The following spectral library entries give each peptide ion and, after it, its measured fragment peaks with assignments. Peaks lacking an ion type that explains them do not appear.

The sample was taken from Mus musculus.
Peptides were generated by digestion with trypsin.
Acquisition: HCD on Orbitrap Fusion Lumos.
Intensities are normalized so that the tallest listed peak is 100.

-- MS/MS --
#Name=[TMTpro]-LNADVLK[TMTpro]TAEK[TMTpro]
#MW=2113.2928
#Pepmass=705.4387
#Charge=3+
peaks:
  305.215 <48> <intact tag>
  451.321 <100> <y1+>
  592.881 <16> <y5++>
  651.401 <19> <y3+>
  718.408 <48> <b4+>
  817.475 <45> <b5+>
  832.498 <17> <b10++>
  930.562 <24> <b6+>
  1184.750 <30> <y5+>
  1297.834 <20> <y6+>
Certainty: 98%

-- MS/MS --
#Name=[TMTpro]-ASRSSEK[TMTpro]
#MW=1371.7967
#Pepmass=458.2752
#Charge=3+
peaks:
  102.055 <9> <immonium E>
  226.164 <5> <y1++>
  281.680 <16> <y2-H2O++>
  305.215 <67> <intact tag>
  310.198 <6> <b3++>
  451.321 <100> <y1+>
  562.353 <15> <y2-H2O+>
  580.364 <36> <y2+>
  591.395 <21> <a3+>
  619.390 <19> <b3+>
  649.386 <4> <y3-H2O+>
  667.396 <30> <y3+>
  736.418 <5> <y4-H2O+>
  754.428 <24> <y4+>
Certainty: 95%

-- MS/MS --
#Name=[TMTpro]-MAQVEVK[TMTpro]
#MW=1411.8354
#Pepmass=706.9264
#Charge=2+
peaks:
  102.055 <13> <immonium E>
  305.215 <37> <intact tag>
  408.261 <21> <a1+>
  436.255 <63> <b1+>
  451.321 <100> <y1+>
  507.293 <40> <b2+>
  550.389 <45> <y2+>
  607.358 <12> <a3+>
  635.352 <73> <b3+>
  679.432 <47> <y3+>
  734.420 <53> <b4+>
  778.499 <30> <y4+>
  863.463 <84> <b5+>
  889.533 <7> <y5-NH3+>
  906.559 <18> <y5+>
  962.532 <48> <b6+>
  977.597 <41> <y6+>
Certainty: 99%